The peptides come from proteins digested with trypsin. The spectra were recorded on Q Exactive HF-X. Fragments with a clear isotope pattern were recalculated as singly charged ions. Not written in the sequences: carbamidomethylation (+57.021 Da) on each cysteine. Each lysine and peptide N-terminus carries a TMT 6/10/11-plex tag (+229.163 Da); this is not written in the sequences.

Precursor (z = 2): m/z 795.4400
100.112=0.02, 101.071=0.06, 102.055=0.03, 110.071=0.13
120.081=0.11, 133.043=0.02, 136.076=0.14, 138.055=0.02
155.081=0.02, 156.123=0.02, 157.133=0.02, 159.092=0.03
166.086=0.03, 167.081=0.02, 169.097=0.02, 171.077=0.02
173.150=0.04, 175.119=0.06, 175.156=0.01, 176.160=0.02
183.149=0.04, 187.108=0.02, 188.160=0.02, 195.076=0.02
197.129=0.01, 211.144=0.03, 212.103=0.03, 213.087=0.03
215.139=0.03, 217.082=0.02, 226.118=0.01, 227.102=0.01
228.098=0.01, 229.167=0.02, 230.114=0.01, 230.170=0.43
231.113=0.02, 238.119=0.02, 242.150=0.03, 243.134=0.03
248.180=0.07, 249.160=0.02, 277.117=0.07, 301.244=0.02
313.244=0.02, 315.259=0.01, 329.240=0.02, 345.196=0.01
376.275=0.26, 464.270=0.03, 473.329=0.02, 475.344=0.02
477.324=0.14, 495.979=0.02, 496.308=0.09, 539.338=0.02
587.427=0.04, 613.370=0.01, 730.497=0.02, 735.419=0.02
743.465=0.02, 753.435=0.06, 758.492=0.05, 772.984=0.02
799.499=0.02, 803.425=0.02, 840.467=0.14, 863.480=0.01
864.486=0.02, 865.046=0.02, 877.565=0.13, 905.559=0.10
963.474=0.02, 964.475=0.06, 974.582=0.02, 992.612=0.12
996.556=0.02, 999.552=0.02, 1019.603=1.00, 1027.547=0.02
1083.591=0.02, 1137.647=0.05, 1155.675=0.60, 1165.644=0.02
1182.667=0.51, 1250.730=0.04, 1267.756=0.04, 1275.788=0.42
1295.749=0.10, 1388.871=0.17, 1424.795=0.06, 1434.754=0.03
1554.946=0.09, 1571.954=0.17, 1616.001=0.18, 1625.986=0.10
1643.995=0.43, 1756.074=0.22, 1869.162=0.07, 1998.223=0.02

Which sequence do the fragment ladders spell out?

Precursor record: m/z 795.4400 | charge 2+ | neutral mass 1588.865 Da.

We read the b series from the N-terminus, starting from a proton (1.007):
b1 587.427: +586.420 = K(+229.16) with the terminal +229.16
b3 758.492: +171.065 = maybe G + N; order not shown
b4 905.559: +147.067 = F
b5 1019.603: +114.044 = N
b6 1182.667: +163.064 = Y
b7 1295.749: +113.082 = L/I
b8 1424.795: +129.046 = E
Delta (MH+ - H2O - last b): 147.07 = F

Together the steps give K[171.065]FNYLEF, with each open stretch written as its mass. L is written for L/I.

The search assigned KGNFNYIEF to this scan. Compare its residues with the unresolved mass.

Gap 171.065 -> GN (171.064)
Peptide mass: 1588.866 Da (calculated).

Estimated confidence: secure
Peak labels:
- y1, 166.09
- b1, 587.43
- b3, 758.49
- b4, 905.56
- b5, 1019.60
- b6, 1182.67
- b7, 1295.75
- b8, 1424.80
- y2-H2O, 277.12
- b6-NH3, 1165.64
- a3, 730.50
- a4, 877.57
- a7, 1267.76
- E immonium, 102.06
- F immonium, 120.08
- Y immonium, 136.08
- whole tag, 230.17